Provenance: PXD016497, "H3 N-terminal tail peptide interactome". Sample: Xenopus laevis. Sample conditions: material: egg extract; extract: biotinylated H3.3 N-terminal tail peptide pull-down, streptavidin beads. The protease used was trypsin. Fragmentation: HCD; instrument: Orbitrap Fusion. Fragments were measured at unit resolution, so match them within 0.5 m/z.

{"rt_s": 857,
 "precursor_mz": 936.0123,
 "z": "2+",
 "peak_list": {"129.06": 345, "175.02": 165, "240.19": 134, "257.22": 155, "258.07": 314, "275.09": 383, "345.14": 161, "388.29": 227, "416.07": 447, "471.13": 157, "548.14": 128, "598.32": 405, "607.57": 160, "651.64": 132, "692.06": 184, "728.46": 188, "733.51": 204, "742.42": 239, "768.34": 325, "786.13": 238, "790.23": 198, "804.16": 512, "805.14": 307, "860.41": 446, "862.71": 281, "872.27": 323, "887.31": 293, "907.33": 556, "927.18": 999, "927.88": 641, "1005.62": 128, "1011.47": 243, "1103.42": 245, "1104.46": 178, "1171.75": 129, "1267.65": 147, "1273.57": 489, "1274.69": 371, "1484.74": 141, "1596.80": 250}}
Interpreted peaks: y2 +QK 275.09; y3 +I 388.29; y8 860.41; y10 +KD 1103.42; y12 +GL 1273.57; y16++ 872.27; b5 598.32; b7 +GL 768.34; b9 +KD 1011.47; b12 +GAQ 1267.65; b14++ +SE 742.42; b15 +I 1596.80; y1-H2O 129.06; y2-H2O 257.22; y2-NH3 258.07; b14-H2O++ 733.51; parent-H2O++ 927.18; parent-NH3++ 927.88; y10 M+1 1104.46; y12 M+1 1274.69
Peptide call: KLNELGLKDGAQSEIQK (95%)
Modifications: none | Share of listed intensity explained: 60% | Bonds covered: 7 of 16 | From protein: Hsp90 co-chaperone Cdc37 (cdc37.S, Q8AVN8) | Residues: 67-83 | Protein's organism: Xenopus laevis | Observed mass: 1870.010 Da | Residues the ladder does not order: L2-L5, G6-L7, K8-D9, G10-Q12, S13-E14, Q16-K17